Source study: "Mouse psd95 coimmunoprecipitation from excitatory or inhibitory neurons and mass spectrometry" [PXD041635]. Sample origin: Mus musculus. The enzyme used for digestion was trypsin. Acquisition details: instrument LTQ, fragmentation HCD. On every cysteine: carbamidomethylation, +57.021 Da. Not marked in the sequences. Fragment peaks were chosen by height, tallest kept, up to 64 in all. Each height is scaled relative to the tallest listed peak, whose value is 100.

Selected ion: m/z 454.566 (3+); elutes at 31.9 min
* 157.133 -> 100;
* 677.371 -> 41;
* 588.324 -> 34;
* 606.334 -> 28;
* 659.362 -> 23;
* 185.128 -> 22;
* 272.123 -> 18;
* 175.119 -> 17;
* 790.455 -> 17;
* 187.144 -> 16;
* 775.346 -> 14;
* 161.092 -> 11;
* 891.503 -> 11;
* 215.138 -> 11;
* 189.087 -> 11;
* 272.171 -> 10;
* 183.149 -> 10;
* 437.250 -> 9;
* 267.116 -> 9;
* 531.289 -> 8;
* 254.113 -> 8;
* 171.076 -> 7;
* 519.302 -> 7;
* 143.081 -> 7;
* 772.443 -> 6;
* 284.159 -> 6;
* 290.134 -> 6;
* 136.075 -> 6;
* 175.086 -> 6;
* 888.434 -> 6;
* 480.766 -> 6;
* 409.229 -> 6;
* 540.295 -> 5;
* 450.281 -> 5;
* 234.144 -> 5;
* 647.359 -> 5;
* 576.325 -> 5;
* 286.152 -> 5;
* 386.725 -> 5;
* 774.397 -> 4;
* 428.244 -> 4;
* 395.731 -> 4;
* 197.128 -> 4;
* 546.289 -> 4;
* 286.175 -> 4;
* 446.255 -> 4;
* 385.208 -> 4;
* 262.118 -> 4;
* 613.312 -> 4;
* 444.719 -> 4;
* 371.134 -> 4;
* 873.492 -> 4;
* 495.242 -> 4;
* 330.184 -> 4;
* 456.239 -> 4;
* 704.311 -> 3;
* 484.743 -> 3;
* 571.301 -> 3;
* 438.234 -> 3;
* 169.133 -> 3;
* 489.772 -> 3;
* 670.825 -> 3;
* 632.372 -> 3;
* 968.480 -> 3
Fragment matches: 175.119 y1 +R | 450.281 y3 +FK | 704.311 y5 +SS[+79.9663] | 775.346 y6 +A | 888.434 y7 +L | 444.719 y7^2 | 495.242 y8^2 +T | 185.128 b2 +AI | 286.175 b3 +T | 519.302 y4-98 | 606.334 y5-98 | 677.371 y6-98 | 790.455 y7-98 | 395.731 y7-98^2 | 891.503 y8-98 | 446.255 y8-98^2 | 489.772 y9-98^2 | 540.295 y10-98^2 | 456.239 b5-18 | 157.133 a2 | 161.092 int TS-28 | 171.076 int TS-18 | 187.144 int IT-28 | 189.087 int TS | 197.128 int IT-18 | 215.138 int IT | 272.123 int TST-18 | 290.134 int TST
Best candidate: AITSTLASS[+79.9663]FKR - probable, 90%; else AITSTLAS[+79.9663]SFKR - unlikely, 10%
Modified residues: phosphorylation on S9
Molecular formula: C56H97N16O21P
Monoisotopic mass: 1360.6752 Da
Backbone bonds with an ion: 8 of 11
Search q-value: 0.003
Source protein: Glutamate receptor ionotropic, NMDA 1 (Grin1, P35438)
Protein positions: 882-893
Taxon: Mus musculus
Measured neutral mass: 1360.676 Da
Order not fixed by the main ion series: A1-I2, S8-S9, F10-K11